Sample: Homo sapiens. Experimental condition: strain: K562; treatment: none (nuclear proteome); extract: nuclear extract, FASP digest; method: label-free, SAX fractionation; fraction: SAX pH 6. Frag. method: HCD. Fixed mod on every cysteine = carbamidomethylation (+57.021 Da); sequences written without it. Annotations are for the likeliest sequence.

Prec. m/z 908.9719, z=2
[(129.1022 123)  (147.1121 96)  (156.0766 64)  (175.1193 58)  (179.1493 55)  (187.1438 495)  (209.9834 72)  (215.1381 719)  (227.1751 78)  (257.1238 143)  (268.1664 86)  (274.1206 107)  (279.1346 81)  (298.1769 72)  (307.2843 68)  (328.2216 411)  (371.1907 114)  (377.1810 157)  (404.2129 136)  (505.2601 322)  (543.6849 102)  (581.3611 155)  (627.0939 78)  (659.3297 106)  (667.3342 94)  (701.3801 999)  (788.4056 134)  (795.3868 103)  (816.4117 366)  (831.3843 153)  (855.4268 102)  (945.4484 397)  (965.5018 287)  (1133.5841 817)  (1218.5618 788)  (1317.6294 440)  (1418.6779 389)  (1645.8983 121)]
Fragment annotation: 701.3801 y6, 1218.5618 y10, 215.1381 b2, 187.1438 a2, 1317.6294 y11, 328.2216 b3, 945.4484 y8, 1418.6779 y12, 816.4117 y7, 505.2601 y4, 581.3611 b6-H2O, 404.2129 y3, 129.1022 y1-H2O, 274.1206 internal-CL, 147.1121 y1, 227.1751 internal-LL, 298.1769 internal-PVT
Assignment: TLLATVCLEDPVTQEK
Match probability: 0.99
Calculated monoisotopic mass: 1815.9288 Da
Precursor error: +0.2 ppm
Matched intensity: 67%
Bond coverage: 11 of 15
From protein: Anaphase-promoting complex subunit 7 (ANAPC7, Q9UJX3)
Position in protein: 411-426
Species: Homo sapiens
Neutral mass: 1815.929 Da